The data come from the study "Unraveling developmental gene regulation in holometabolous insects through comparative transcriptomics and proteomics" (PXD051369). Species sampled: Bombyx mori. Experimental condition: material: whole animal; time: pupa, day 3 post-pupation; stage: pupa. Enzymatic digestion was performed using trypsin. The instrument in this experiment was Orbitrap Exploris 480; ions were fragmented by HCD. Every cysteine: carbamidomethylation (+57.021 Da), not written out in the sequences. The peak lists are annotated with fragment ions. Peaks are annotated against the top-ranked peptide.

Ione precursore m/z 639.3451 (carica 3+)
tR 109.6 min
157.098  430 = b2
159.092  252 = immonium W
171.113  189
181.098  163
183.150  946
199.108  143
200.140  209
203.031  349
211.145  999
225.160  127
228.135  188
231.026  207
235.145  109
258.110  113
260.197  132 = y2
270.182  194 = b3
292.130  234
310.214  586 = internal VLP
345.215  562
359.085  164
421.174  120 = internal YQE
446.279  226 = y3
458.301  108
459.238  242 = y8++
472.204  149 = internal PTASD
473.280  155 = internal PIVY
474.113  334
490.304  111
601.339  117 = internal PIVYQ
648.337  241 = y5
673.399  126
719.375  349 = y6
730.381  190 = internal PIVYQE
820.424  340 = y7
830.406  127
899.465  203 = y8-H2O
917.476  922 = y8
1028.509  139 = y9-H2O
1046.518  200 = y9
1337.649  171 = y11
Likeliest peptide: GVLPIVYQEPTASDWLK (confident)
Formula: C90H138N20O26
Precursor error: +2.3 ppm
Matched intensity: 49%
Bonds covered: 10 of 16
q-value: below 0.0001
Precursor neutral mass: 1915.013 Da